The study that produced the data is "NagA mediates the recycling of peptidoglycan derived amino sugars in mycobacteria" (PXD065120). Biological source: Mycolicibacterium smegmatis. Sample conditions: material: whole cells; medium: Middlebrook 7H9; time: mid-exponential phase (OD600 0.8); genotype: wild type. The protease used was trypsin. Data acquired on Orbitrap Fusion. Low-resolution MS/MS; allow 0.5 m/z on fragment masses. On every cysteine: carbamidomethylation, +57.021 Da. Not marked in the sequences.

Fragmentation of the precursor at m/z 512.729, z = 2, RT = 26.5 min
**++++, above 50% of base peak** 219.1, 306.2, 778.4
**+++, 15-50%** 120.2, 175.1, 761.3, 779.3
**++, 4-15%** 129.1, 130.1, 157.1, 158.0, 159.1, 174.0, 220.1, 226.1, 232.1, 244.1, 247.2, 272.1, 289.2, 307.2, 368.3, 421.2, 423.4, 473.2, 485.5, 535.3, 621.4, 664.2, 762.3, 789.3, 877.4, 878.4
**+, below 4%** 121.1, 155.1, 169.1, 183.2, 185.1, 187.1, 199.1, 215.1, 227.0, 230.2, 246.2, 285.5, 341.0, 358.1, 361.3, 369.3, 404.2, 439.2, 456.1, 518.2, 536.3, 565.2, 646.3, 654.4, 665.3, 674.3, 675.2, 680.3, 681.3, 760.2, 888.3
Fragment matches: 157.1 -> y1-H2O, 158.0 -> y1-NH3, 175.1 -> y1, 219.1 -> a2, 247.2 -> b2, 289.2 -> y2-NH3, 306.2 -> y2, 361.3 -> b3, 404.2 -> y3-NH3, 421.2 -> y3, 439.2 -> y7++, 473.2 -> b4-NH3, 518.2 -> y4-NH3, 535.3 -> y4, 536.3 -> y4 isotope, 646.3 -> y5-H2O, 664.2 -> y5, 665.3 -> y5 isotope, 761.3 -> y6-NH3, 762.3 -> y6-NH3 isotope, 778.4 -> y6, 779.3 -> y6 isotope, 877.4 -> y7, 878.4 -> y7 isotope
Peptide call: FVNENDMR
Estimated confidence: secure, 99%
Modifications: none
Theoretical neutral mass: 1023.4444 Da
Intensity explained: 69%
From protein: Nuclease (MSMEI_0363, I7G300)
Protein's organism: Mycolicibacterium smegmatis
Order taken from the database: none